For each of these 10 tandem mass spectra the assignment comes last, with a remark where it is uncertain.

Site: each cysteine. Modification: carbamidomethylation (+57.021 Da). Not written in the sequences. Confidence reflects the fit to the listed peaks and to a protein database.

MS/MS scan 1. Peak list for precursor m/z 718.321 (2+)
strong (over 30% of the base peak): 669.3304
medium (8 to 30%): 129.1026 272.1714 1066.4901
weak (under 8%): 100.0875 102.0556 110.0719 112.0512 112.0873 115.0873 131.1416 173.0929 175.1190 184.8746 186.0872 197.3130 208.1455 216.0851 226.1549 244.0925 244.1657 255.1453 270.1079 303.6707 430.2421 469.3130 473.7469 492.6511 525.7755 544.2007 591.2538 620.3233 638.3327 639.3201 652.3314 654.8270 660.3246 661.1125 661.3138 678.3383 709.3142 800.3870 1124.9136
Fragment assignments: none made
Best candidate: unknown

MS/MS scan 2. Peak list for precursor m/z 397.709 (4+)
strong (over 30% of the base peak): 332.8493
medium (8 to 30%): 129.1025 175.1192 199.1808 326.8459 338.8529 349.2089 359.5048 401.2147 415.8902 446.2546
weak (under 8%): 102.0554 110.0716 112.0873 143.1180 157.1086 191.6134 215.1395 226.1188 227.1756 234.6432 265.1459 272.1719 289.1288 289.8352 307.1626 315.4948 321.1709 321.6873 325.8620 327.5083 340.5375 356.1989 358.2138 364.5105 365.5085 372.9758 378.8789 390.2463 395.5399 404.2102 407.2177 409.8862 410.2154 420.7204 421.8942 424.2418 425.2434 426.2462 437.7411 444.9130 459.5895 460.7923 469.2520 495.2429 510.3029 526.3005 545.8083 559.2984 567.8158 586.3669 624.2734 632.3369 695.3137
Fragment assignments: 175.1192 is y1+, 234.6432 is y3++, 495.2429 is y7++, 227.1756 is b2+, 157.1086 is y1-H2O+, 446.2546 is y7-H3PO4++, 510.3029 is y8-H3PO4++, 567.8158 is y9-H3PO4++, 632.3369 is y10-H3PO4++, 199.1808 is a2+, 102.0554 is immonium E, 110.0716 is immonium H, 112.0873 is immonium R-NH3
Best candidate: LIEDKPRTS(+79.97)HRR
Estimated confidence: more likely than not
Not ruled out: LIEDKPRT(+79.97)SHRR - less likely
Too few site-determining ions to place the modification firmly.

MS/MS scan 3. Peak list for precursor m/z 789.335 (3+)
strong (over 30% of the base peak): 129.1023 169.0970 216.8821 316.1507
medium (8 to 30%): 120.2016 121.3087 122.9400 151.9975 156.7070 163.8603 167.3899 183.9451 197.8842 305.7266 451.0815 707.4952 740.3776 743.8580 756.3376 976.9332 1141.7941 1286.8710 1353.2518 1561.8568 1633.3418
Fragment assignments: none made
Best candidate: unassigned

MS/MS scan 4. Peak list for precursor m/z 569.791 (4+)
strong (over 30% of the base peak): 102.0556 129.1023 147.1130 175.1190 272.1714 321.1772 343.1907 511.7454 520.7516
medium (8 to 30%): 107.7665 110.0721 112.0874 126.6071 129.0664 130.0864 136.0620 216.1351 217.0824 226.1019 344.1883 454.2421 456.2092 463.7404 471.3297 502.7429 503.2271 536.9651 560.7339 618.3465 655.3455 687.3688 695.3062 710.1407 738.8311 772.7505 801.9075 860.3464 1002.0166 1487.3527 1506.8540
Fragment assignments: none made
Best candidate: not identified

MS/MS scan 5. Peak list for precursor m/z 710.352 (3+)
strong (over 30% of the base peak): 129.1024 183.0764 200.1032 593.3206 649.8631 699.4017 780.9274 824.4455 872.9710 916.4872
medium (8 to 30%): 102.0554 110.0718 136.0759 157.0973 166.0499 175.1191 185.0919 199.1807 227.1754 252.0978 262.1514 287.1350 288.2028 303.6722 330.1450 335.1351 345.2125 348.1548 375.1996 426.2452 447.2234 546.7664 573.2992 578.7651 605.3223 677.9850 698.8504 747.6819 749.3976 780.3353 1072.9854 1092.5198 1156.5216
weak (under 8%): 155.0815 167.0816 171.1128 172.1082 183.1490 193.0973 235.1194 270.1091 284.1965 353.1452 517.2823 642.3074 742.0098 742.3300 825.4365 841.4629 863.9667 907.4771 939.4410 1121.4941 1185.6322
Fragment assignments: 175.1191 is y1+, 288.2028 is y2+, 939.4410 is y8+, 642.3074 is y12++, 698.8504 is y13++, 200.1032 is b2+, 287.1350 is b3+, 841.4629 is y8-H3PO4+, 1185.6322 is y12-H3PO4+, 593.3206 is y12-H3PO4++, 649.8631 is y13-H3PO4++, 699.4017 is y14-H3PO4++, 780.9274 is y15-H3PO4++, 824.4455 is y16-H3PO4++, 872.9710 is y17-H3PO4++, 916.4872 is y18-H3PO4++, 183.0764 is b2-NH3+, 270.1091 is b3-NH3+, 172.1082 is a2+, 129.1024 is internal-GV-CO, 157.0973 is internal-GV, 167.0816 is internal-SP-H2O, 185.0919 is internal-SP, 330.1450 is internal-PSY-H2O, 348.1548 is internal-PSY, 447.2234 is internal-PSYV, 136.0759 is immonium Y
Best candidate: AQSPSYVISTGVS(+79.97)PSRGSLR
Estimated confidence: about even
Not ruled out: AQSPSYVISTGVSPSRGS(+79.97)LR - less likely; AQSPSYVISTGVSPS(+79.97)RGSLR - less likely
Too few site-determining ions to place the modification firmly.

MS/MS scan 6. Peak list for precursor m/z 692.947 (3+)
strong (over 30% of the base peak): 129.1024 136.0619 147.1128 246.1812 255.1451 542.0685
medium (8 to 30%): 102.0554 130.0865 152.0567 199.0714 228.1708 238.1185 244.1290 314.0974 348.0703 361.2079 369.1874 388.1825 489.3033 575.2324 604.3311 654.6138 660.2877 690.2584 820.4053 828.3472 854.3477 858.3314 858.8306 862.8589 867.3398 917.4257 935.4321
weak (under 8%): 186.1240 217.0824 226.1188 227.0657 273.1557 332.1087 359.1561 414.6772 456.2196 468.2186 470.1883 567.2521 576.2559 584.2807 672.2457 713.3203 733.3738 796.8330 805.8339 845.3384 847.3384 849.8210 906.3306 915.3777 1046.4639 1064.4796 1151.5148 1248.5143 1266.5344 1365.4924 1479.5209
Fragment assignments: 147.1128 is y1+, 246.1812 is y2+, 361.2079 is y3+, 489.3033 is y4+, 604.3311 is y5+, 733.3738 is y6+, 820.4053 is y7+, 935.4321 is y8+, 468.2186 is y8++, 1064.4796 is y9+, 1151.5148 is y10+, 576.2559 is y10++, 1266.5344 is y11+, 805.8339 is y14++, 862.8589 is y15++, 129.1024 is y1-H2O+, 130.0865 is y1-NH3+, 228.1708 is y2-H2O+, 917.4257 is y8-H2O+, 1046.4639 is y9-H2O+, 567.2521 is y10-H2O++, 1248.5143 is y11-H2O+, 796.8330 is y14-H2O++, 854.3477 is y15-NH3++, 255.1451 is b3-H3PO4+, 369.1874 is b4-H3PO4+, 456.2196 is b5-H3PO4+, 584.2807 is b6-H3PO4+, 713.3203 is b7-H3PO4+, 828.3472 is b8-H3PO4+, 414.6772 is b8-H3PO4++, 915.3777 is b9-H3PO4+, 867.3398 is b16-H3PO4++, 660.2877 is p-H3PO4+++, 186.1240 is internal-GK, 199.0714 is internal-SE-H2O, 217.0824 is internal-SE, 244.1290 is internal-DK, 314.0974 is internal-EDS-H2O, 332.1087 is internal-EDS, 359.1561 is internal-DKD, 102.0554 is immonium E
Best candidate: S(+79.97)GKNSQEDSEDSEDKDVK
Estimated confidence: highly likely
Not ruled out: SGKNS(+79.97)QEDSEDSEDKDVK - less likely
Too few site-determining ions to place the modification firmly.
Mods: phosphorylation on S1
Calculated monoisotopic mass: 2075.8168 Da

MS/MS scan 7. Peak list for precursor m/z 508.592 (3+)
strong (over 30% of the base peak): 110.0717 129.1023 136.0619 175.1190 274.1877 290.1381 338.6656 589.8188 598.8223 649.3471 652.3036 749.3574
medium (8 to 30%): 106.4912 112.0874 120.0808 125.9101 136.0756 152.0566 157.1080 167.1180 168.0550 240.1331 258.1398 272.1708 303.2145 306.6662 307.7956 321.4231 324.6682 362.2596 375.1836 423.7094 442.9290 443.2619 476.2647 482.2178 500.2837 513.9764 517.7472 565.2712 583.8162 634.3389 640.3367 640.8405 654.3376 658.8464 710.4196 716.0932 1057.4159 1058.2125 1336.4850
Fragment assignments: 175.1190 is y1+, 274.1877 is y2+, 500.2837 is y4+, 710.4196 is y6+, 157.1080 is y1-H2O+, 598.8223 is y11-H3PO4++, 649.3471 is y12-H3PO4++, 112.0874 is immonium R-NH3
Best candidate: KTS(+79.97)SSSRPLPEVR
Estimated confidence: about even
Not ruled out: KTSS(+79.97)SSRPLPEVR - less likely; KTSSSS(+79.97)RPLPEVR - less likely; KTSSS(+79.97)SRPLPEVR - less likely
Too few site-determining ions to place the modification firmly.

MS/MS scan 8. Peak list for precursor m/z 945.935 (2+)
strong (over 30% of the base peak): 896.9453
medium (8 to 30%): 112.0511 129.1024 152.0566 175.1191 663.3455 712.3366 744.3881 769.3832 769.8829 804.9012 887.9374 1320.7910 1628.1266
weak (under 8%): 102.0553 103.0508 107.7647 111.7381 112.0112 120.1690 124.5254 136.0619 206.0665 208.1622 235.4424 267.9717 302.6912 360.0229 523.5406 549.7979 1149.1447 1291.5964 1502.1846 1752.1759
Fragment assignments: none made
Best candidate: unidentified

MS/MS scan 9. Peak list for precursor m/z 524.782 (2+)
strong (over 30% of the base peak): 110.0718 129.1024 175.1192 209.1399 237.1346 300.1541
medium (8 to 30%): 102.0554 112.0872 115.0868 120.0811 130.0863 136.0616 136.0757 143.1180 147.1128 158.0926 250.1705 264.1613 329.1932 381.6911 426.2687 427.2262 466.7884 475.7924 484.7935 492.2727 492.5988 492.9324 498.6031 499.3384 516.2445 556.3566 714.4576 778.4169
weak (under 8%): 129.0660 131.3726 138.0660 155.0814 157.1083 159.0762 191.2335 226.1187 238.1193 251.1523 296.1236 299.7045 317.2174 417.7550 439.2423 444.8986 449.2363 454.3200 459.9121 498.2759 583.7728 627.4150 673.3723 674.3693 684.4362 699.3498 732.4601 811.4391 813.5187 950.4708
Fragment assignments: 147.1128 is y1+, 317.2174 is y3+, 237.1346 is b2+, 129.1024 is y1-H2O+, 130.0863 is y1-NH3+, 627.4150 is y6-H3PO4+, 714.4576 is y7-H3PO4+, 813.5187 is y8-H3PO4+, 209.1399 is a2+, 475.7924 is p-H3PO4++, 110.0718 is immonium H
Best candidate: HVSS(+79.97)LKGIK
Estimated confidence: more likely than not
Not ruled out: HVS(+79.97)SLKGIK - less likely
Too few site-determining ions to place the modification firmly.

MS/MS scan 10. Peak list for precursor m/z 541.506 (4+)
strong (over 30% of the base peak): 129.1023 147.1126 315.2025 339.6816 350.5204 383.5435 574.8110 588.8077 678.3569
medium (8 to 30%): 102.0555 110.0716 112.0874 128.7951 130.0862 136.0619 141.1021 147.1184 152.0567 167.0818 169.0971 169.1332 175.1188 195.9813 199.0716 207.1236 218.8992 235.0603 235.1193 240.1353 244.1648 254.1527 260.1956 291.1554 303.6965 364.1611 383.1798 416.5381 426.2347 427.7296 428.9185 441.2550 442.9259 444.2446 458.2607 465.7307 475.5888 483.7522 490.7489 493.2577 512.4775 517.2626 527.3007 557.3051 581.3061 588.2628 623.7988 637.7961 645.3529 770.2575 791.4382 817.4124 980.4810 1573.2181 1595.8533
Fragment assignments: 147.1126 is y1+, 315.2025 is y3+, 444.2446 is y4+, 581.3061 is y5+, 291.1554 is y5++, 678.3569 is y6+, 339.6816 is y6++, 791.4382 is y7+, 441.2550 is b4+, 129.1023 is y1-H2O+, 130.0862 is y1-NH3+, 426.2347 is y4-H2O+, 557.3051 is y11-H3PO4++, 427.7296 is b8-H3PO4++, 588.2628 is b11-H3PO4++, 637.7961 is b12-H3PO4++, 364.1611 is internal-PHE, 102.0555 is immonium E, 110.0716 is immonium H, 112.0874 is immonium R-NH3
Best candidate: VRANSKS(+79.97)EGS(+79.97)PVLPHEPAK
Estimated confidence: about even
Not ruled out: VRANS(+79.97)KSEGS(+79.97)PVLPHEPAK - less likely
Too few site-determining ions to place the modification firmly.

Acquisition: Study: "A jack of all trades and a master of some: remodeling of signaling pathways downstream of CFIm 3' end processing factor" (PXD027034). Species of origin: Homo sapiens. The instrument was Q Exactive HF.